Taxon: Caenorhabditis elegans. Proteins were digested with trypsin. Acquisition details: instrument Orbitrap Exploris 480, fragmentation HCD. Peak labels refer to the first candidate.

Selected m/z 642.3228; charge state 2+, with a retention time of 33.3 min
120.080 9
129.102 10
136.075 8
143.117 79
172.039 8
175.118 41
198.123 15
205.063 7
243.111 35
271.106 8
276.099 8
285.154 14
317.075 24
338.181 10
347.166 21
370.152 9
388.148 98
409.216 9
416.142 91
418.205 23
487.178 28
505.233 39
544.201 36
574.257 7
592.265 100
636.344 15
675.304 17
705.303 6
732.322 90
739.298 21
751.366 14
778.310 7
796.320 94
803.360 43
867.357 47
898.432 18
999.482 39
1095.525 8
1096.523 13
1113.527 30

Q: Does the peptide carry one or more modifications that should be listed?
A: Yes. Modification(s): carbamidomethylation on the N-terminus.

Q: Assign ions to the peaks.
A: y1 +R (175.118); y2 +Y (338.181); y3 +A (409.216); y5 +QV (636.344); y6 +D (751.366); y7 +F (898.432); y8 +T (999.482); y9 +N (1113.527); b2 +[+57.0215]-IN (285.154); y9-H2O (1095.525); a1 (143.117); imm. F (120.080); imm. Y (136.075)

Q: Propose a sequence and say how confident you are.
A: [+57.0215]-INTFDQVAYR [0.85]

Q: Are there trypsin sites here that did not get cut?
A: No, none.